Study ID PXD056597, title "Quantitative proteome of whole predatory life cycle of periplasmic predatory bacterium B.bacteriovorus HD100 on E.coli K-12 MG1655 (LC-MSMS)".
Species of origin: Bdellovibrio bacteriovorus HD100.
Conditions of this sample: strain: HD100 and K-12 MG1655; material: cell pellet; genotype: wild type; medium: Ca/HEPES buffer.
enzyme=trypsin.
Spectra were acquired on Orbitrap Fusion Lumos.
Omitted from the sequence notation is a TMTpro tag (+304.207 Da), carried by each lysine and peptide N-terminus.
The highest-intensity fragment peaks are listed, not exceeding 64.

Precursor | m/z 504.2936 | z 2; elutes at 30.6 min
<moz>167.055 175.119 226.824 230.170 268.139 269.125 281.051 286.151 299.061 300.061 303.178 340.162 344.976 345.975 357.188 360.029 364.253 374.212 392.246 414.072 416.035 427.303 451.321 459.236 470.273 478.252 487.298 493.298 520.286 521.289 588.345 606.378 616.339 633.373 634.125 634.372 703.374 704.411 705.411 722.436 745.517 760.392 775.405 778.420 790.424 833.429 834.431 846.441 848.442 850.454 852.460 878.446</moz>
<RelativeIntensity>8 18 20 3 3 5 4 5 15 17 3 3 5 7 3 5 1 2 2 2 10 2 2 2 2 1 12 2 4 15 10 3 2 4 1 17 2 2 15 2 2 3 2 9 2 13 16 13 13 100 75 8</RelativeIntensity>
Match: SELAAGR [secure]
Modifications: only the fixed ones
Bonds covered: 5 of 6
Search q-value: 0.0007
Source protein: Orotate phosphoribosyltransferase (AZI86_02195, A0A150WNM6)
Position in protein: 90-96
Species: Bdellovibrio bacteriovorus
Neutral mass: 1006.573 Da
Peak labels: 175.12 is y1 | 634.37 is b3 | 705.41 is b4 | 521.29 is b2 | 487.30 is y5 | 286.15 is y3-NH3 | 357.19 is y4-NH3 | 303.18 is y3 | 606.38 is a3 | 616.34 is y6 | 470.27 is y5-NH3 | 392.25 is b1 | 374.21 is y4 | 493.30 is a2 | 364.25 is a1